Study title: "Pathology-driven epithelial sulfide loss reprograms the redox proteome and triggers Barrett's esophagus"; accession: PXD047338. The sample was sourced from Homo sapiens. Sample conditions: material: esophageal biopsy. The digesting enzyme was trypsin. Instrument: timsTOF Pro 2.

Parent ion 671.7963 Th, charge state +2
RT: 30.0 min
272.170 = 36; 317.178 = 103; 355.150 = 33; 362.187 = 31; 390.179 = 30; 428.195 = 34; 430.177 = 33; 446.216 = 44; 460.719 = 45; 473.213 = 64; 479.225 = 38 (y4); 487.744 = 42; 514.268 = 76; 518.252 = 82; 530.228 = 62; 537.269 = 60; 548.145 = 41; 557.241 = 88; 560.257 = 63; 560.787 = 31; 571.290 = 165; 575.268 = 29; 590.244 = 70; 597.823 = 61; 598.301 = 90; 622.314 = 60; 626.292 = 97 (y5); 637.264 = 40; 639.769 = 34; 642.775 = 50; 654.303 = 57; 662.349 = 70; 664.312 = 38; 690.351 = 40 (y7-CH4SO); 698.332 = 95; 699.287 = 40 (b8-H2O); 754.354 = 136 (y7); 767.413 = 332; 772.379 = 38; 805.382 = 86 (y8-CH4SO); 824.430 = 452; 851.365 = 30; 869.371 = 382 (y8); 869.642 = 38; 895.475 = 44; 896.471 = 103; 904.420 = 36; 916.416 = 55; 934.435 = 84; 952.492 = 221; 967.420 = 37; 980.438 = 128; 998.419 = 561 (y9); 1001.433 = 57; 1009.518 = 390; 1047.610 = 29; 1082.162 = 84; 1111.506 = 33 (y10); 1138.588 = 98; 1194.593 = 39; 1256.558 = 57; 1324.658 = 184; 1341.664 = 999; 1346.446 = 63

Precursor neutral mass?
Using (m/z − 1.00728) × 2, the mass is 1341.578 Da.

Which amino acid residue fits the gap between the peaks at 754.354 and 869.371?
The match is asparagine (N) with deamidation: gap 115.017, residue mass 115.027.

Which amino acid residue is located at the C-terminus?
K (lysine).

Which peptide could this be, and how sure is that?
SSGIEN(deam)GAFQGM(ox)K
Probability: 99%

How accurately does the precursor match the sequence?
The error is -6.7 ppm, given a calculated m/z of 671.8008.

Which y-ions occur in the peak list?
y4, y5, y7, y8, y9 and y10.